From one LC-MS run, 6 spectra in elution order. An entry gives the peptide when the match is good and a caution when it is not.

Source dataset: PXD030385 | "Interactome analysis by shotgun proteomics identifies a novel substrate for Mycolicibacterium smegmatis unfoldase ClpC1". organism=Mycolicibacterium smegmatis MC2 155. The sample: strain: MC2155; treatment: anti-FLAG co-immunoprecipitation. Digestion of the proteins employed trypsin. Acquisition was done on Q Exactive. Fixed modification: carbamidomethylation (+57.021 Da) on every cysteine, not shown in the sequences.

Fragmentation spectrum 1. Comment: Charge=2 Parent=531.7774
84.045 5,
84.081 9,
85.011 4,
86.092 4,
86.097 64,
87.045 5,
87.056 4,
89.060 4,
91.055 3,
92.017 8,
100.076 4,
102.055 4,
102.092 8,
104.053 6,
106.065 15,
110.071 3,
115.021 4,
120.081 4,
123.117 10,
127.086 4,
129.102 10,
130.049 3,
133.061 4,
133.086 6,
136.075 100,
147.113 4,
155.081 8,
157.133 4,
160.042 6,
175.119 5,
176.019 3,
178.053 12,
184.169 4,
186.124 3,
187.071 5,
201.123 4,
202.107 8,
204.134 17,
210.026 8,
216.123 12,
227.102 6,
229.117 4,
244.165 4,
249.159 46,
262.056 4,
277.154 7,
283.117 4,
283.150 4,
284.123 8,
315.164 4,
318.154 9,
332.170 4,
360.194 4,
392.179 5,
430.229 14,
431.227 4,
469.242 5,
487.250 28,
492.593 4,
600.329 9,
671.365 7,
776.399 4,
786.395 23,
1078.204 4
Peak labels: 147.113 is y1 +K; 204.134 is y2 +G; 430.229 is y4 +PE; 487.250 is y5 +G; 600.329 is y6 +L; 671.365 is y7 +A; 786.395 is y8 +D; 277.154 is b2 +YI; 392.179 is b3 +D; 129.102 is y1-H2O; 186.124 is y2-H2O; 315.164 is y3-H2O; 469.242 is y5-H2O; 249.159 is a2; 127.086 is int(GP-CO); 155.081 is int(GP); 187.071 is int(DA); 201.123 is int(ID-CO); 227.102 is int(PE); 229.117 is int(ID); 284.123 is int(GPE); 84.045 is immonium E-H2O; 84.081 is immonium K-NH3; 86.097 is immonium L/I; 102.055 is immonium E; 136.075 is immonium Y
Sequence: YIDALGPEGK
Est. probability: 0.99

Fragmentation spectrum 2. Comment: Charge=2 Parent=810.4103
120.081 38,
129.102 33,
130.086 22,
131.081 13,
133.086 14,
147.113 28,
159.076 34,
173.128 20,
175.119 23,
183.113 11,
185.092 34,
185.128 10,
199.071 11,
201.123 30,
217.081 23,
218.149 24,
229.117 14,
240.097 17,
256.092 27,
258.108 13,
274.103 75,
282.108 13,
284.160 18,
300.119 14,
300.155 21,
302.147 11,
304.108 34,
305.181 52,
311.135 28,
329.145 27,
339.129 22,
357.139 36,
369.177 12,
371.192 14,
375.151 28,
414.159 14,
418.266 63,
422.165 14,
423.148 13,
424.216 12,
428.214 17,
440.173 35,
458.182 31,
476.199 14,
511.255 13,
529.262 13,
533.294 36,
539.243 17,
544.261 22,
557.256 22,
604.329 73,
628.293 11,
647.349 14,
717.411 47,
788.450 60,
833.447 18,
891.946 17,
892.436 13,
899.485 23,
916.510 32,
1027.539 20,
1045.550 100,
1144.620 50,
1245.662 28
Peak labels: 147.113 is y1 +K; 218.149 is y2 +A; 305.181 is y3 +S; 418.266 is y4 +L; 533.294 is y5 +D; 604.329 is y6 +A; 717.411 is y7 +I; 788.450 is y8 +A; 916.510 is y9 +Q; 1045.550 is y10 +E; 1144.620 is y11 +V; 1245.662 is y12 +T; 159.076 is b2 +TG; 274.103 is b3 +D; 375.151 is b4 +T; 476.199 is b5 +T; 129.102 is y1-H2O; 130.086 is y1-NH3; 201.123 is y2-NH3; 899.485 is y9-NH3; 1027.539 is y10-H2O; 256.092 is b3-H2O; 357.139 is b4-H2O; 557.256 is b6-H2O; 131.081 is a2; 185.128 is int(AI); 199.071 is int(DT-H2O); 217.081 is int(DT); 229.117 is int(VE); 240.097 is int(EQ-H2O); 258.108 is int(EQ); 300.155 is int(IAD); 311.135 is int(EQA-H2O); 329.145 is int(EQA); 371.192 is int(AIAD); 428.214 is int(VEQA)
Sequence: TGDTTVEQAIADLSAK
Est. probability: 0.99

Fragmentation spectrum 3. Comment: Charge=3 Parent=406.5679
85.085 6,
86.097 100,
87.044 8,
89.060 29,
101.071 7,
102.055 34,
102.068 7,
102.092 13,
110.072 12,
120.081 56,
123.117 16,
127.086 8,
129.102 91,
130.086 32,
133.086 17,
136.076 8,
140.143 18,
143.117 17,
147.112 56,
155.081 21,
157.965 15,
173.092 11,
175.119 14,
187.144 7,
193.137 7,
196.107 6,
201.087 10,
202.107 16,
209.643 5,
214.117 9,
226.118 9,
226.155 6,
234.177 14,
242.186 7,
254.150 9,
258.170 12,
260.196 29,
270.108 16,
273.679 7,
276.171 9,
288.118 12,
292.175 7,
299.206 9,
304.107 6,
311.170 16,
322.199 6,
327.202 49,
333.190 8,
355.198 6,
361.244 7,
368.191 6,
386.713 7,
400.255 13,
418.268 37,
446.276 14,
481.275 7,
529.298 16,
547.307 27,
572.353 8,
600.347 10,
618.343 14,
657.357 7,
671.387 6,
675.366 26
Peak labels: 147.112 is y1 +K; 260.196 is y2 +L; 361.244 is y3 +T; 418.268 is y4 +G; 547.307 is y5 +E; 618.343 is y6 +A; 675.366 is y7 +G; 386.713 is y8^2 +P; 276.171 is b2 +FK; 333.190 is b3 +G; 446.276 is b4 +L; 600.347 is b6 +PG; 671.387 is b7 +A; 129.102 is y1-H2O; 130.086 is y1-NH3; 242.186 is y2-H2O; 400.255 is y4-H2O; 529.298 is y5-H2O; 657.357 is y7-H2O; 572.353 is a6; 127.086 is int(PG-CO); 155.081 is int(PG); 173.092 is int(AE-CO); 201.087 is int(AE); 226.118 is int(PGA); 270.108 is int(EGT-H2O); 288.118 is int(EGT); 299.206 is int(KGL); 86.097 is immonium L/I; 102.055 is immonium E; 120.081 is immonium F
Sequence: FKGLPGAEGTLK
Est. probability: 0.99

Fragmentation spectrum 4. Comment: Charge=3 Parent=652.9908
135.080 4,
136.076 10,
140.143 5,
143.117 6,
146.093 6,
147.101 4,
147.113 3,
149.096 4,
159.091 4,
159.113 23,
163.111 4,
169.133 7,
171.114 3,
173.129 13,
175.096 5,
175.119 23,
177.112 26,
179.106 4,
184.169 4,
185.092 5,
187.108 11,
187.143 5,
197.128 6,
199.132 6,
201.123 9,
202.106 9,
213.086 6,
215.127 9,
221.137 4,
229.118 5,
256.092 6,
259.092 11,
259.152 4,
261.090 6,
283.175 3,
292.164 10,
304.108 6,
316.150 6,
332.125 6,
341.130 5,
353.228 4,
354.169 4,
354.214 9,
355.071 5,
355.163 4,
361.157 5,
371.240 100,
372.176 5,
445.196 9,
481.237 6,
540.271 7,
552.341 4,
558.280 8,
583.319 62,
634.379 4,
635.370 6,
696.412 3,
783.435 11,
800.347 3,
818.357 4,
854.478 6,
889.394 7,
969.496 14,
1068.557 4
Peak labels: 175.119 is y1 +R; 371.240 is y3 +PV; 583.319 is y5 +PD; 292.164 is y5^2; 696.412 is y6 +I; 783.435 is y7 +S; 854.478 is y8 +A; 969.496 is y9 +D; 1068.557 is y10 +V; 187.108 is b2 +SV; 316.150 is b3 +E; 445.196 is b4 +E; 558.280 is b5 +L; 818.357 is b7 +ME; 889.394 is b8 +A; 353.228 is y3-H2O; 354.214 is y3-NH3; 540.271 is b5-H2O; 800.347 is b7-H2O; 159.113 is a2; 143.117 is int(AV-CO); 169.133 is int(PV-CO); 171.114 is int(AV); 173.129 is int(SI-CO); 185.092 is int(PD-CO); 197.128 is int(PV); 201.123 is int(SI); 213.086 is int(PD); 229.118 is int(VE); 259.092 is int(EE); 261.090 is int(ME); 332.125 is int(MEA); 372.176 is int(EEL)
Sequence: SVEELMEAVDASIPDPVR
Est. probability: 0.99

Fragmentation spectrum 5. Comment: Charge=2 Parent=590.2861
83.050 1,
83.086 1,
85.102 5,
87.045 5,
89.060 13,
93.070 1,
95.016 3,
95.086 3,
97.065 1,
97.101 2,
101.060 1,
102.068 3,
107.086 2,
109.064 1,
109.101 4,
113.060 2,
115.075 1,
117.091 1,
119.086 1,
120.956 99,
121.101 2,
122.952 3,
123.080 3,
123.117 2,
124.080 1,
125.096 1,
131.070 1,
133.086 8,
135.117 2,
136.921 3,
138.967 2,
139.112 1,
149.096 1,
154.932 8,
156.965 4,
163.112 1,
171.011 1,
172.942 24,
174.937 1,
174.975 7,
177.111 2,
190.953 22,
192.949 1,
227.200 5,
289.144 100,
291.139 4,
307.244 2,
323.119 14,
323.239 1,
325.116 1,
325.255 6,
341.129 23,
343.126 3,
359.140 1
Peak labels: nothing assigned
Sequence: unknown

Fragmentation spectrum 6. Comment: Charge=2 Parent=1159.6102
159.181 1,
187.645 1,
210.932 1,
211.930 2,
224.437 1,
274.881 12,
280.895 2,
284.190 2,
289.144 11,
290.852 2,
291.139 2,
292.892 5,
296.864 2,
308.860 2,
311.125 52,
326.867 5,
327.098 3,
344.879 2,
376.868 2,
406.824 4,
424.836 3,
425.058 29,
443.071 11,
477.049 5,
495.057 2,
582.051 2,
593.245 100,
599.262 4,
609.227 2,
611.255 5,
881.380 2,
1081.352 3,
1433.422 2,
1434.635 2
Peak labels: nothing assigned
Sequence: unidentified